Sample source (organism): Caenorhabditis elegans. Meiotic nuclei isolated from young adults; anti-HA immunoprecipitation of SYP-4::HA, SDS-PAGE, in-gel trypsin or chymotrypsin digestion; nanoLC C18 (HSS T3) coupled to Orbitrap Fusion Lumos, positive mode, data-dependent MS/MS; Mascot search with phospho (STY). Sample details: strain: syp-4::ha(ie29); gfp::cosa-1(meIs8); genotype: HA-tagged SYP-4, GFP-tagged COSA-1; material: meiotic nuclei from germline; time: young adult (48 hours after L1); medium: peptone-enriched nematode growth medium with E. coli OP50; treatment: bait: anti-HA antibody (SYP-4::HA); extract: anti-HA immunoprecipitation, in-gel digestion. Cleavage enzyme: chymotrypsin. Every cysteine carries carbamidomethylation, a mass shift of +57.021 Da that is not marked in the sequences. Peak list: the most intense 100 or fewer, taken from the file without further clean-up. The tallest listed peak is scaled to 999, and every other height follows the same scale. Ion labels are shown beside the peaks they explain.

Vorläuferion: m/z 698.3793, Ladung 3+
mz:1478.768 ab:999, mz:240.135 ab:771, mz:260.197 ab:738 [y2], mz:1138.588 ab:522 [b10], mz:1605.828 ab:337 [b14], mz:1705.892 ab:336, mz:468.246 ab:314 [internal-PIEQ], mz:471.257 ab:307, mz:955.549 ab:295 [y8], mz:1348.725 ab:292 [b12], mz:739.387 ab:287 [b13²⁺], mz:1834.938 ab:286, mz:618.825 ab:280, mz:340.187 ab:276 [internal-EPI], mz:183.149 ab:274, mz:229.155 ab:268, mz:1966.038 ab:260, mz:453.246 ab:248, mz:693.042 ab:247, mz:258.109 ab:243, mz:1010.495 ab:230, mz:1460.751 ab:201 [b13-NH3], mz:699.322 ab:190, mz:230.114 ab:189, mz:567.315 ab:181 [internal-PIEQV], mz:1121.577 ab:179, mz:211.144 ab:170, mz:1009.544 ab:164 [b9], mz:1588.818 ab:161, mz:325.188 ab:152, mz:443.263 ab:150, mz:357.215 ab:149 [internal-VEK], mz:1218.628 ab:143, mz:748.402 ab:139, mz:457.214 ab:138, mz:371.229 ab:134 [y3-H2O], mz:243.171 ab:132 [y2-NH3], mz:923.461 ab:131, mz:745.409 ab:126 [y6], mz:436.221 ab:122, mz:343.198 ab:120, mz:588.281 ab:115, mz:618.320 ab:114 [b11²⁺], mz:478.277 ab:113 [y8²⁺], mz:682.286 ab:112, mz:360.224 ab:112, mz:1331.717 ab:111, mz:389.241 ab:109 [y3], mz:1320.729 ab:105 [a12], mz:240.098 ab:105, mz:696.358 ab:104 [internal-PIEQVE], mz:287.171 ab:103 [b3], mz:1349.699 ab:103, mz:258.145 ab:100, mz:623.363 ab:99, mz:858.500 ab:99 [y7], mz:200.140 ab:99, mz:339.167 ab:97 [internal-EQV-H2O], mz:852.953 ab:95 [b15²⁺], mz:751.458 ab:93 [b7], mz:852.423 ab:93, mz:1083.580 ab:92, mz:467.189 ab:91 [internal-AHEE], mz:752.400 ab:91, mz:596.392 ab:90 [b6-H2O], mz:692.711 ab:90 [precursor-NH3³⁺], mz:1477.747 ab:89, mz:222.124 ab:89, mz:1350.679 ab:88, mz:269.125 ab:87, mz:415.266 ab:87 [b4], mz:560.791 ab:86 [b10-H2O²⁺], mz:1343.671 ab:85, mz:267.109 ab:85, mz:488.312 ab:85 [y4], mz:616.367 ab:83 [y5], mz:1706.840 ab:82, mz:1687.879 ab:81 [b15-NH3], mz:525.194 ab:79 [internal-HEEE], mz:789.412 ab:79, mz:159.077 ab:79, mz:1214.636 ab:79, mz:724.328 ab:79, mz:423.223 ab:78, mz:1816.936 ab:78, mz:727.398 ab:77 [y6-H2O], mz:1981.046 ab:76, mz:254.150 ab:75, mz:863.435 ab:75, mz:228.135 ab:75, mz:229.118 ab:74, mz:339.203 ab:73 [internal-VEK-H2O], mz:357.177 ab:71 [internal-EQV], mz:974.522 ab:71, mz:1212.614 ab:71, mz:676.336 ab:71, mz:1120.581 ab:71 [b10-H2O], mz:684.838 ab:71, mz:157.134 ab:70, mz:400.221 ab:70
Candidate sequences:
1. KSAKKAHEEEPIEQVEKL: 99%
Chemical formula: C91H153N25O31 | Calculated monoisotopic mass: 2092.1164 Da | Error: -0.2 ppm | Matched intensity: 39% | From protein: 26S rRNA (cytosine-C(5))-methyltransferase nsun-1 (nsun-1, Q9TYV5) | Location: 49-66 | Species: Caenorhabditis elegans | Order not shown by the fragments: K1-A3, K5-H7, K17-L18